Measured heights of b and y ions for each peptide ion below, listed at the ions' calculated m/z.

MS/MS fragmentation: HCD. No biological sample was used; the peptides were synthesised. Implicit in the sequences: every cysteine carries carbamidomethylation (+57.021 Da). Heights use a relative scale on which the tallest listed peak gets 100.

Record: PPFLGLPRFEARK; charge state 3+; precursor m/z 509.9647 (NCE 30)
147.113: 7.0 "y1"
195.113: 3.0 "b2"
342.181: 2.0 "b3"
374.251: 7.0 "y3"
439.766: 2.0 "b8 2+"
452.262: 2.0 "y7 2+"
455.265: 2.0 "b4"
508.804: 2.0 "y8 2+"
537.314: 21.0 "y9 2+"
577.821: 3.0 "b10 2+"
593.856: 32.0 "y10 2+"
650.362: 3.0 "y5"
667.391: 39.0 "y11 2+"
715.917: 100.0 "y12 2+"

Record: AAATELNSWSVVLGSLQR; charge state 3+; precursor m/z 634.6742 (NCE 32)
143.081: 23.0 "b2"
175.119: 15.0 "y1"
214.119: 6.0 "b3"
303.178: 2.0 "y2"
315.166: 6.0 "b4"
444.209: 6.0 "b5"
503.294: 4.0 "y4"
557.293: 6.0 "b6"
560.315: 100.0 "y5"
671.336: 4.0 "b7"
673.399: 85.0 "y6"
758.368: 5.0 "b8"
772.468: 50.0 "y7"
871.536: 10.0 "y8"
944.447: 2.0 "b9"
958.568: 19.0 "y9"
1031.479: 3.0 "b10"
1144.647: 2.0 "y10"
1231.679: 3.0 "y11"

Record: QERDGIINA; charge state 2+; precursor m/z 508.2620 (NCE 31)
204.098: 40.0 "y2"
293.633: 2.0 "b5 2+"
317.182: 4.0 "y3"
350.175: 4.0 "b6 2+"
406.717: 2.0 "b7 2+"
414.210: 2.0 "b3"
463.738: 2.0 "b8 2+"
529.237: 2.0 "b4"
586.258: 13.0 "b5"
699.342: 100.0 "b6"
812.426: 66.0 "b7"
887.458: 1.0 "y8"
926.469: 4.0 "b8"

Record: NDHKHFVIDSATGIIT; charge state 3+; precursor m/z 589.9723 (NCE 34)
120.066: 100.0 "y1"
233.150: 50.0 "y2"
367.136: 15.0 "b3"
439.717: 14.0 "b7 2+"
495.231: 9.0 "b4"
496.259: 19.0 "b8 2+"
553.773: 22.0 "b9 2+"
597.289: 46.0 "b10 2+"
632.807: 31.0 "b11 2+"
683.331: 10.0 "b12 2+"
711.842: 94.0 "b13 2+"
768.384: 8.0 "b14 2+"
779.358: 8.0 "b6"
878.427: 17.0 "b7"
991.511: 10.0 "b8"
1106.538: 9.0 "b9"
1422.676: 14.0 "b13"

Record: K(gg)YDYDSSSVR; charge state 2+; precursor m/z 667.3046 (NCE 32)
175.119: 7.0 "y1"
274.187: 2.0 "y2"
361.219: 2.0 "y3"
406.208: 8.0 "b2"
407.190: 2.0 "y7 2+"
448.251: 4.0 "y4"
521.235: 9.0 "b3"
535.283: 28.0 "y5"
650.310: 22.0 "y6"
684.299: 2.0 "b4"
799.326: 2.0 "b5"
813.374: 39.0 "y7"
928.401: 100.0 "y8"
1091.464: 46.0 "y9"